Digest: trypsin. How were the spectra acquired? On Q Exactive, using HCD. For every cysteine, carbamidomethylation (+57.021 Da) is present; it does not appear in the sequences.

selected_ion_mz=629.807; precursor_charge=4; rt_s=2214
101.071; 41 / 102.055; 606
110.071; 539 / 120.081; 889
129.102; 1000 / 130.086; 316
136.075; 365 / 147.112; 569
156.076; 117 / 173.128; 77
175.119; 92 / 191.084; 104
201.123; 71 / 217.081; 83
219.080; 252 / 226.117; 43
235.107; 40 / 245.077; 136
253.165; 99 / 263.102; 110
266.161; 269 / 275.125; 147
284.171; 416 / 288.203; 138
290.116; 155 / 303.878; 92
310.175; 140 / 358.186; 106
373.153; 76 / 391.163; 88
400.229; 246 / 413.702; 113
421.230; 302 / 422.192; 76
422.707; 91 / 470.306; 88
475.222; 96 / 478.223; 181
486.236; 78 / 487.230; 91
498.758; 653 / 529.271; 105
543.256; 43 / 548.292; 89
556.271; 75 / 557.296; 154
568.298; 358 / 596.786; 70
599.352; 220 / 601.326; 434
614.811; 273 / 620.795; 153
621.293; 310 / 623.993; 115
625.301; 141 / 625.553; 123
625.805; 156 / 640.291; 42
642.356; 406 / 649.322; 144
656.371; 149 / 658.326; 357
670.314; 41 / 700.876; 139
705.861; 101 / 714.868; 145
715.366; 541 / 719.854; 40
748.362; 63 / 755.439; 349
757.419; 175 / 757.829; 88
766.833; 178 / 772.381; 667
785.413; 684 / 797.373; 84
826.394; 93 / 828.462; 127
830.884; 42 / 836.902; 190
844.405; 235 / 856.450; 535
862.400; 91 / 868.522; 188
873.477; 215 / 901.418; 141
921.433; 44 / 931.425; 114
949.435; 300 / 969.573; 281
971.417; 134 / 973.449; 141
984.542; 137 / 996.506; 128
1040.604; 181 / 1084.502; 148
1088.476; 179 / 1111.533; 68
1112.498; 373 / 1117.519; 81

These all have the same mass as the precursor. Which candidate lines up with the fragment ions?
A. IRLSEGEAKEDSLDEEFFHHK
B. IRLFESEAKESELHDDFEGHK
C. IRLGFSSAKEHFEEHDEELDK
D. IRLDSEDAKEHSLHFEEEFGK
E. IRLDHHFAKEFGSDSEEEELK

Answer: A
Matching the b and y ions to the spectrum gives 26 for A, 3 for B, 1 for C, 2 for D and 1 for E.

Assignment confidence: confident, 99%
Labelled peaks:
imm E 102.06
imm H 110.07
imm F 120.08
y1-H2O 129.10
y1-NH3 130.09
y1 147.11
internal LS-CO 173.13
internal LS 201.12
internal SE 217.08
internal ED 245.08
b2-NH3 253.17
y2-H2O 266.16
internal HH 275.13
y2 284.17
y5²⁺ 358.19
y6-H2O²⁺ 413.70
y3 421.23
internal FHH 422.19
y6²⁺ 422.71
b4 470.31
y7-H2O²⁺ 478.22
y7²⁺ 487.23
b10-H2O²⁺ 548.29
b10²⁺ 557.30
y4 568.30
b5 599.35
b11²⁺ 614.81
precursor-H2O⁴⁺ 625.30
precursor-NH3⁴⁺ 625.55
precursor-NH3⁴⁺ isotope 625.81
b12-H2O²⁺ 649.32
b6 656.37
b12²⁺ 658.33
b13-H2O²⁺ 705.86
b13²⁺ 714.87
y5 715.37
a7 757.42
y12-H2O²⁺ 757.83
y12²⁺ 766.83
b14²⁺ 772.38
b7 785.41
y6-H2O 826.39
y13²⁺ 830.88
b15²⁺ 836.90
y6 844.41
b8 856.45
b16²⁺ 901.42
y7 973.45
b9 984.54
y8 1088.48
Further peaks fit a co-eluting peptide: M[Oxidation]AATLILEPAGR [z=2] - y1 175.12, b2 219.08, b3 290.12, b4 391.16, y4 400.23, y5 529.27, y6 642.36, y7 755.44, y8 868.52, y9 969.57, y10 1040.60